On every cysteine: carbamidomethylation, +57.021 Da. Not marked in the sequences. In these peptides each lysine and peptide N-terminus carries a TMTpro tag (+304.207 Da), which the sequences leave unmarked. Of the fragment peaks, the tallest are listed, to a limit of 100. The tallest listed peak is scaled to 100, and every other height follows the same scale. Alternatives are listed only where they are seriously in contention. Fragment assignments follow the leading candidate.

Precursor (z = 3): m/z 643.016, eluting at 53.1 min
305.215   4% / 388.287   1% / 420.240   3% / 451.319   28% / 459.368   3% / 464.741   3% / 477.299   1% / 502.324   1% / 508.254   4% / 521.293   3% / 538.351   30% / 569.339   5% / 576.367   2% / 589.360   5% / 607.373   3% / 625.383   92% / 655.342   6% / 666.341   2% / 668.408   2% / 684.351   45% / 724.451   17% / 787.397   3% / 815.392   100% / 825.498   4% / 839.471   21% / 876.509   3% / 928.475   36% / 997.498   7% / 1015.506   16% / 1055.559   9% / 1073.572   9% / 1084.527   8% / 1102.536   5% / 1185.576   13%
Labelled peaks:
- 305.215: whole tag
- 420.240: b(1)
- 451.319: y(1)
- 521.293: b(2)
- 538.351: y(2)
- 607.373: y(3)-H2O
- 625.383: y(3)
- 666.341: b(3)-H2O
- 684.351: b(3)
- 724.451: y(4)
- 787.397: a(4)
- 815.392: b(4)
- 825.498: y(5)
- 928.475: b(5)
- 997.498: b(6)-H2O
- 1015.506: b(6)
- 1084.527: b(7)-H2O
- 1102.536: b(7)
- 1185.576: b(8)-H2O
Rank 1: DTYMLSSTVSSK
ID confidence: 0.99
Calculated monoisotopic mass: 1926.0265 Da
Bonds covered: 11 of 11
Protein's organism: Homo sapiens
Measured neutral mass: 1926.026 Da

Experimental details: The specimen is from Homo sapiens. Experimental condition: run type: fraction series; extract: whole proteome (no phospho-enrichment); tmt channels: vehicle (DMSO) or ALK inhibitor (AL1), monoculture or coculture with fibroblasts, 4 replicates each; fraction: 17. Protein digestion was performed with trypsin. Data were collected on Q Exactive.